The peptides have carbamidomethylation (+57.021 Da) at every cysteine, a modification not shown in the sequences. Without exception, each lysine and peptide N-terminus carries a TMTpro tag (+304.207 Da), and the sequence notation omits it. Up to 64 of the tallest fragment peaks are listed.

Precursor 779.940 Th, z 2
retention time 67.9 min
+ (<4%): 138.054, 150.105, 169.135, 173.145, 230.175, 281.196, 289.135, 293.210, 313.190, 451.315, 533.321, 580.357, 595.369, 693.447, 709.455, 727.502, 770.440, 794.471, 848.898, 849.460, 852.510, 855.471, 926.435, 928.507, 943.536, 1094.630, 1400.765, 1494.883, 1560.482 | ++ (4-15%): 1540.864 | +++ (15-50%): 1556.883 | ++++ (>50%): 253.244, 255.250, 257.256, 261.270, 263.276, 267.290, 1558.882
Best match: CATQTLEK
ID confidence: good
Modified residues: only the fixed ones
Monoisotopic mass: 1557.8682 Da
Bond coverage: 4 of 7
Order not shown by the fragments: A2-T5
Peak annotations: y(1) at 451.315 | y(2) at 580.357 | y(3) at 693.447 | y(7) at 1094.630 | precursor at 1558.882

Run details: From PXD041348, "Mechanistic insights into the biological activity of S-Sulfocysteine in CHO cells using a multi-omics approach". In terms of species, the sample is from Cricetulus griseus. Recorded for this sample: run type: fraction series; strain: CHO-K1 GS; material: cells; extract: tryptic peptides, high pH reversed-phase fraction; fraction: fraction 3. For digestion, trypsin was used. Instrument of acquisition: timsTOF Pro.